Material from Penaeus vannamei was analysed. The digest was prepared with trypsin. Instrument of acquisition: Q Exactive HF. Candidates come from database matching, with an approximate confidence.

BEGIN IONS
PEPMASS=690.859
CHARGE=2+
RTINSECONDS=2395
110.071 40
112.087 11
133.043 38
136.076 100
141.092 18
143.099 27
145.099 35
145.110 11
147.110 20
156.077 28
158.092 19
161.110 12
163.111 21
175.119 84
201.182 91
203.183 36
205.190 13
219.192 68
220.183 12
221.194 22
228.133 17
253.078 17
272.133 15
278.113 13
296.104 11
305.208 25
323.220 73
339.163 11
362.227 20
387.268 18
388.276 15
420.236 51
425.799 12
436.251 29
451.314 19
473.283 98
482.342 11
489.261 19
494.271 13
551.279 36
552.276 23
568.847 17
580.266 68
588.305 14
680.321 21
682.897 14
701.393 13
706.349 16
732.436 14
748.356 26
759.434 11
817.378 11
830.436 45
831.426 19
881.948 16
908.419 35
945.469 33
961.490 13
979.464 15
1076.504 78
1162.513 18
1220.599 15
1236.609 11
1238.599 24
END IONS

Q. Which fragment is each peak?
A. 175.119 = y1 +R; 473.283 = y5; 588.305 = y6 +D; 701.393 = y7 +I; 830.436 = y8 +E; 945.469 = y9 +D; 436.251 = b1 +(+304.21)-M; 551.279 = b2 +D; 680.321 = b3 +E; 908.419 = b5 +ID; 979.464 = b6 +A; 158.092 = y1-NH3; 272.133 = y3-NH3; 228.133 = IGG internal; 112.087 = imm. R-NH3

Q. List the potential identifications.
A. (+304.21)-MDEIDAIGGR
Estimated probability: 99%
Other candidates: none

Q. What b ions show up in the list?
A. b1, b2, b3, b5 and b6.

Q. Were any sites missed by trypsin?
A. None present.

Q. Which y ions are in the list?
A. y1, y5, y6, y7, y8 and y9.

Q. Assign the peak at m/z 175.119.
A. m/z 175.119: y1, the last residue (R), charge 1+.